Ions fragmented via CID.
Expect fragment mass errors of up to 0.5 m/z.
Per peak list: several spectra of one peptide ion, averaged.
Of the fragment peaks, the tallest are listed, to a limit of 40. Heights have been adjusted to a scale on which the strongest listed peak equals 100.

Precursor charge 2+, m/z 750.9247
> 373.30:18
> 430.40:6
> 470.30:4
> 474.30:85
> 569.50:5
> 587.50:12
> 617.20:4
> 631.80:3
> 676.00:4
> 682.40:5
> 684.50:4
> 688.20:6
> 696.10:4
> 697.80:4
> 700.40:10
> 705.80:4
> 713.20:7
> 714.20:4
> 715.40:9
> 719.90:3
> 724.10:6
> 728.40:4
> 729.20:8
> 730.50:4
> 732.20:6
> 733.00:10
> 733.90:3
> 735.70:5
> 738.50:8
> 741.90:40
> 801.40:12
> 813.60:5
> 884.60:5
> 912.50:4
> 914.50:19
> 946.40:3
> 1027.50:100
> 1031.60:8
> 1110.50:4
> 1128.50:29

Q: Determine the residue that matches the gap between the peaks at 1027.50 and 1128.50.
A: A gap of 101.00 fits threonine (T), residue mass 101.05.

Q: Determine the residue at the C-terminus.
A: Arginine, i.e. R.

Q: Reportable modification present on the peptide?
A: No, nothing to report.

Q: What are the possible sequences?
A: DPSGIFALILTPTR - 99%

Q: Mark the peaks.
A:
1027.50,b10
474.30,y4
741.90,parent-H2O(2+)
1128.50,b11
914.50,b9
373.30,y3
801.40,b8
587.50,y5
700.40,y6
1031.60,y9
688.20,b7
813.60,y7
884.60,y8
682.40,y6-H2O
1110.50,b11-H2O
470.30,b5
617.20,b6

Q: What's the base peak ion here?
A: At m/z 1027.50: b10, corresponding to the first 10 residues (DPSGIFALIL), charge 1+.

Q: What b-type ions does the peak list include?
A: b5, b6, b7, b8, b9, b10 and b11.